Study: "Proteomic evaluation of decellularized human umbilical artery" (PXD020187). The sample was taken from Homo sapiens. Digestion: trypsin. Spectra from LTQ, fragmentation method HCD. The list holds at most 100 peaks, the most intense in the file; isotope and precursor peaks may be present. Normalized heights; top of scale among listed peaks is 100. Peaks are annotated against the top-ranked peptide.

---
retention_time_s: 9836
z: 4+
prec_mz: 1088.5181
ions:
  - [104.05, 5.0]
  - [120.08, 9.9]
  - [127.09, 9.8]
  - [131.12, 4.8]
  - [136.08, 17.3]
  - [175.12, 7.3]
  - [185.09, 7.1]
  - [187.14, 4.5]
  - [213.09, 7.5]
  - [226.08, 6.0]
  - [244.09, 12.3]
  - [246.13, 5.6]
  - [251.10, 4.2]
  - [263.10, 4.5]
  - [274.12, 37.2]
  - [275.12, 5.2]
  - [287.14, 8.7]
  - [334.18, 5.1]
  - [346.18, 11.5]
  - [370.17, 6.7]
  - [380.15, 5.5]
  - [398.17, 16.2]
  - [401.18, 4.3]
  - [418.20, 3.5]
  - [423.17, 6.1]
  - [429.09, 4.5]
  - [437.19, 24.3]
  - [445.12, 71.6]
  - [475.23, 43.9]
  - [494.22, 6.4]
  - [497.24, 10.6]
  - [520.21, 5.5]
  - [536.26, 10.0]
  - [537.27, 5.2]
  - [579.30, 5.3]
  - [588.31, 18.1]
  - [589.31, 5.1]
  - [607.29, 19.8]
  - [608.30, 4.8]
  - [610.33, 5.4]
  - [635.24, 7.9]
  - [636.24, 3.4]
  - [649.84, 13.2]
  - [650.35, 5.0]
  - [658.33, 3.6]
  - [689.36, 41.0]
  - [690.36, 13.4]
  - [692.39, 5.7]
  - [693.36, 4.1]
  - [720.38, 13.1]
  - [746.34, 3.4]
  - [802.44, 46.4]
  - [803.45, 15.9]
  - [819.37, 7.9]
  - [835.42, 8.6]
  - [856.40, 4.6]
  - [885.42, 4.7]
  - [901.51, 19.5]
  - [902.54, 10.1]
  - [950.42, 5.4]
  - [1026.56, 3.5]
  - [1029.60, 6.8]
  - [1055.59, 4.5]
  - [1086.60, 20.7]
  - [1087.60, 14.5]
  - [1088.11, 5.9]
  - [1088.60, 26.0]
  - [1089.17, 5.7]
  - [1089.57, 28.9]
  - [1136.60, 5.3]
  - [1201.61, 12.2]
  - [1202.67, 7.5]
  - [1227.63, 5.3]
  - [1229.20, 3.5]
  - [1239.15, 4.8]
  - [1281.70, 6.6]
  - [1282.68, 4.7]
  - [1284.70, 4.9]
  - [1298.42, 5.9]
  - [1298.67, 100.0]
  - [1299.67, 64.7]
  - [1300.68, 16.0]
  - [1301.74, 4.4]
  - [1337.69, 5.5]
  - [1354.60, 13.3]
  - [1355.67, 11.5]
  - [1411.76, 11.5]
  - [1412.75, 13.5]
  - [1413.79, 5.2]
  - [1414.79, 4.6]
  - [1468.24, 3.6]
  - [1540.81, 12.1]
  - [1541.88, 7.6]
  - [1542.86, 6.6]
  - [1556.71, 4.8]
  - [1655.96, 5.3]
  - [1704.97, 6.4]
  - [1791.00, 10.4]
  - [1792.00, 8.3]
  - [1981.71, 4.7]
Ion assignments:
- 175.12: y1
- 418.20: y3
- 475.23: y4
- 588.31: y5
- 689.36: y6
- 802.44: y7
- 901.51: y8
- 1086.60: y10
- 1201.61: y11
- 1298.67: y12
- 649.84: y12^2
- 1411.76: y13
- 1540.81: y14
- 274.12: b2
- 437.19: b3
- 536.26: b4
- 607.29: b5
- 720.38: b6
- 835.42: b7
- 287.14: y2-17
- 401.18: y3-17
- 246.13: a2
- 579.30: a5
- 692.39: a6
- 185.09: int. PD-28
- 213.09: int. PD
- 226.08: int. NE-18
- 244.09: int. NE
- 251.10: int. SY
- 263.10: int. DF
- 334.18: int. YVA
- 380.15: int. SYE
- 398.17: int. PDGQ
- 423.17: int. C[Carbamidomethyl]YV
- 497.24: int. PDGQV
- 610.33: int. PDGQVI
- 104.05: imm. M
- 120.08: imm. F
- 136.08: imm. Y
- 275.12: b2+i
- 537.27: b4+i
- 589.31: y5+i
- 608.30: b5+i
- 650.35: y12^2+i
- 690.36: y6+i
- 803.45: y7+i
- 1087.60: y10+i
- 1299.67: y12+i
- 1300.68: y12+2i
- 1412.75: y13+i
Best match: LC[Carbamidomethyl]YVALDFEQ[Deamidated]EMATVASSSSLEKSYELPDGQVITIGNER
Confidence: weak, 40%
Competing matches: LC[Carbamidomethyl]YVALDFEQEMATVASSSSLEKSYELPDGQVITIGNER with an M+1 precursor - very weak, 30%